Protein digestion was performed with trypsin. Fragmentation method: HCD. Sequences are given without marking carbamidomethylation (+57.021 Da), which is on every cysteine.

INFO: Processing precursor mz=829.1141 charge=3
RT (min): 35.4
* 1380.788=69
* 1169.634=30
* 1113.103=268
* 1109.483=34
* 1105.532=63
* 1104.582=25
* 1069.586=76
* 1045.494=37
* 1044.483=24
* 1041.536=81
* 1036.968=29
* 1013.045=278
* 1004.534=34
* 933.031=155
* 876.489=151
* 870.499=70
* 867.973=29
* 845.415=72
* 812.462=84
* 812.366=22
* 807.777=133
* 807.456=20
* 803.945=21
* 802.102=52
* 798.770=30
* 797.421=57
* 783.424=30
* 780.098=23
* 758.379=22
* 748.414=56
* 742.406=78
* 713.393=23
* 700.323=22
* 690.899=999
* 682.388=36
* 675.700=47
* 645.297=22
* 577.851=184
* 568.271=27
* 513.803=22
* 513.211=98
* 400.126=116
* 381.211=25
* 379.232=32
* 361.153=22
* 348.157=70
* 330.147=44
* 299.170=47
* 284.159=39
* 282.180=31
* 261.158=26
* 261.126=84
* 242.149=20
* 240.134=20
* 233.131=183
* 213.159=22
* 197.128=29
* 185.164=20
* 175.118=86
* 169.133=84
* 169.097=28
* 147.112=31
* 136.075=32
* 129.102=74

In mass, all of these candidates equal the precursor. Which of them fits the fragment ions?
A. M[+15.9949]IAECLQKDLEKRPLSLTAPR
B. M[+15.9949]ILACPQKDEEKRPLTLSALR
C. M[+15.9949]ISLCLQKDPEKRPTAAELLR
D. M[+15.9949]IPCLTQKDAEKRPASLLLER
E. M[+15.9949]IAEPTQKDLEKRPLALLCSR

It's C: M[+15.9949]ISLCLQKDPEKRPTAAELLR. Series b and y, matched ions: 5 for A, 4 for B, 17 for C, 4 for D and 4 for E.

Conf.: 99%
Fragment annotation:
- y(1)+, 175.12
- y(8)+, 870.50
- y(9)++, 513.80
- y(10)++, 577.85
- y(12)+, 1380.79
- y(12)++, 690.90
- y(13)++, 748.41
- y(14)++, 812.46
- y(15)++, 876.49
- y(16)++, 933.03
- y(17)++, 1013.05
- y(18)++, 1069.59
- y(18)+++, 713.39
- y(19)++, 1113.10
- y(19)+++, 742.41
- y(20)++, 1169.63
- y(20)+++, 780.10
- b(2)+, 261.13
- b(3)+, 348.16
- b(9)+, 1105.53
- y(12)-NH3++, 682.39
- y(14)-NH3++, 803.95
- y(15)-NH3++, 867.97
- y(17)-NH3++, 1004.53
- y(19)-NH3++, 1104.58
- b(2)-CH4SO+, 197.13
- b(3)-CH4SO+, 284.16
- b(3)-H2O+, 330.15
- b(9)-CH4SO+, 1041.54
- a(2)+, 233.13
- prec-CH4SO+++, 807.78
- int LQ, 242.15
- int SLC, 361.15